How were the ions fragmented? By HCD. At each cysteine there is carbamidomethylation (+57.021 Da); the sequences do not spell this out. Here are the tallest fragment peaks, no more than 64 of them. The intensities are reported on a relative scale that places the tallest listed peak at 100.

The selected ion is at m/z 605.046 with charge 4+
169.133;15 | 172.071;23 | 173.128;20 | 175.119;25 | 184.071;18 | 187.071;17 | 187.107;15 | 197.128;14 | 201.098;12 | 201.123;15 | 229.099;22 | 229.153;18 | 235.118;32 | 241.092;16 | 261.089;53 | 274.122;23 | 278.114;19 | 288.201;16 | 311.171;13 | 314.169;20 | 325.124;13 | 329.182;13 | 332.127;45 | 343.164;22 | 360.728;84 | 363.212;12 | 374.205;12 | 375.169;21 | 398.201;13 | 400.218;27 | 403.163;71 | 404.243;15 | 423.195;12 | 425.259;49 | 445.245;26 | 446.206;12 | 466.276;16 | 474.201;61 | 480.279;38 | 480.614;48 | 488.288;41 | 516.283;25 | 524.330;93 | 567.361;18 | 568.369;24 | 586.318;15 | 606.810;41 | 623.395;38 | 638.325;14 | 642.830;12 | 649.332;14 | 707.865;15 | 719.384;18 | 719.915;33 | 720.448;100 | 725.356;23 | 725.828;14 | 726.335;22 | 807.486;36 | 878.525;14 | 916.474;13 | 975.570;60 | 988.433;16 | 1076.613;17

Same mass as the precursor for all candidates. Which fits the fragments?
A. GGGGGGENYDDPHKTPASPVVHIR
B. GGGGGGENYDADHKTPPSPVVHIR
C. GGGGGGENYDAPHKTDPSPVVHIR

Candidate A.

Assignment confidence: 99%
Fragment annotation: 169.133 (internal PV-CO), 172.071 (b3+), 175.119 (y1+), 187.071 (internal GE), 197.128 (internal PV), 235.118 (internal PH), 278.114 (internal NY), 288.201 (y2+), 325.124 (b6-H2O+), 360.728 (y6++), 363.212 (internal PHK), 404.243 (y7++), 425.259 (y3+), 480.279 (y13+++), 480.614 (y13+++ 13C), 488.288 (y9++), 524.330 (y4+), 623.395 (y5+), 649.332 (y17+++), 719.915 (y13++), 720.448 (y6+), 807.486 (y7+), 878.525 (y8+), 916.474 (y16++), 975.570 (y9+), 988.433 (b21-NH3++), 1076.613 (y10+)